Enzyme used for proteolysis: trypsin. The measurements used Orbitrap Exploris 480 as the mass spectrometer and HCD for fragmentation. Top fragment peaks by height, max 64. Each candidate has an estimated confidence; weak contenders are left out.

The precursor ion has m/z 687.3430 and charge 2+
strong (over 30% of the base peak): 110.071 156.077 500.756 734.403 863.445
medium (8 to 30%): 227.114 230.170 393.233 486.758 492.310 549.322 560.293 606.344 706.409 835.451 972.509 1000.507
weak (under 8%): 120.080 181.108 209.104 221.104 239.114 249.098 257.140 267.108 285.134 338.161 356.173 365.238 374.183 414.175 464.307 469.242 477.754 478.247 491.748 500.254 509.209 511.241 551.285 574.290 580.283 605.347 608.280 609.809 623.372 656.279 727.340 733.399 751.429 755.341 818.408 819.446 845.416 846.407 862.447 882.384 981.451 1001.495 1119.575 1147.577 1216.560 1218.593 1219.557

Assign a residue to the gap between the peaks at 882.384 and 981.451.
The spacing of 99.067 matches valine (V), whose residue mass is 99.068.

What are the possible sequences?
{"(tmt)-YVGGQEHFAH": "99%"}

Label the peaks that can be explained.
156.077 [y1 +H], 227.114 [y2 +A], 374.183 [y3 +F], 511.241 [y4 +H], 882.384 [y8], 981.451 [y9 +V], 393.233 [b1 +(tmt)-Y], 549.322 [b3 +VG], 606.344 [b4 +G], 734.403 [b5 +Q], 863.445 [b6 +E], 1000.507 [b7 +H], 500.756 [b7^2+], 1147.577 [b8 +F], 574.290 [b8^2+], 609.809 [b9^2+ +A], 209.104 [y2-H2O], 356.173 [y3-H2O], 491.748 [b7-H2O^2+], 365.238 [a1], 464.307 [a2], 706.409 [a5], 835.451 [a6], 972.509 [a7], 1119.575 [a8], 239.114 [internal-EH-CO], 249.098 [internal-EH-H2O], 257.140 [internal-HF-CO], 267.108 [internal-EH], 285.134 [internal-HF], 414.175 [internal-EHF], 110.071 [imm. H], 120.080 [imm. F], 230.170 [cleaved tag]